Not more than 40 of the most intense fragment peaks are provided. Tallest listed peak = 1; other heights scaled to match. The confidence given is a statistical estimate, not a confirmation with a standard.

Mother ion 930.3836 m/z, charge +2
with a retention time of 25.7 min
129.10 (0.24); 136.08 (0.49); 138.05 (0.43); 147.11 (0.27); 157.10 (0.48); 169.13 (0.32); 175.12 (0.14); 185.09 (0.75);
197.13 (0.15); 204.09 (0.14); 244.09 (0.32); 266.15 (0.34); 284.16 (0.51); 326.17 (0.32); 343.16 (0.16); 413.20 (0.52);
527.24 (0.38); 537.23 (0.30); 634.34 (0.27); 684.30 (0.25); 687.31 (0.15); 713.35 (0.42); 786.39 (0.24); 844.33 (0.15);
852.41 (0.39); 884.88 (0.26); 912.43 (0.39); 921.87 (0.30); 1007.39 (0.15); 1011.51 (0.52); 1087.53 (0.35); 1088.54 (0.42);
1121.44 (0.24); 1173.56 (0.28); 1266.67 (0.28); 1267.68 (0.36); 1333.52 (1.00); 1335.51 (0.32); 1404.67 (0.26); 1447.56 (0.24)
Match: SPVENPDNYC(cam)FC(cam)TEK 0.99
Molecular formula: C78H114N20O29S2
Theoretical neutral mass: 1858.7502 Da
Bond coverage: 10 of 14
From protein: Platelet glycoprotein 4 (CD36, P16671)
Position in protein: 302-316
Measured neutral mass: 1858.753 Da
Explained peaks:
129.10 (0.24) [y1-H2O]; 136.08 (0.49) [imm Y]; 138.05 (0.43) [?]; 147.11 (0.27) [y1]; 157.10 (0.48) [a2]; 169.13 (0.32) [PV-CO internal]; 175.12 (0.14) [?]; 185.09 (0.75) [b2];
197.13 (0.15) [PV internal]; 204.09 (0.14) [?]; 244.09 (0.32) [EN internal]; 266.15 (0.34) [b3-H2O]; 284.16 (0.51) [b3]; 326.17 (0.32) [PVE internal]; 343.16 (0.16) [VEN internal]; 413.20 (0.52) [b4];
527.24 (0.38) [b5]; 537.23 (0.30) [y4]; 634.34 (0.27) [?]; 684.30 (0.25) [y5]; 687.31 (0.15) [?]; 713.35 (0.42) [?]; 786.39 (0.24) [?]; 844.33 (0.15) [y6];
852.41 (0.39) [?]; 884.88 (0.26) [?]; 912.43 (0.39) [?]; 921.87 (0.30) [prec-NH3++]; 1007.39 (0.15) [y7]; 1011.51 (0.52) [?]; 1087.53 (0.35) [?]; 1088.54 (0.42) [?];
1121.44 (0.24) [y8]; 1173.56 (0.28) [?]; 1266.67 (0.28) [?]; 1267.68 (0.36) [?]; 1333.52 (1.00) [y10]; 1335.51 (0.32) [?]; 1404.67 (0.26) [?]; 1447.56 (0.24) [y11]

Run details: Organism: Homo sapiens. Sample conditions: material: urine; clinical group: healthy; extract: protein fraction (ultrafiltration retentate, digested); fraction: fraction 3-5; method: LC-MS/MS, Q Exactive. Fragmentation used: HCD.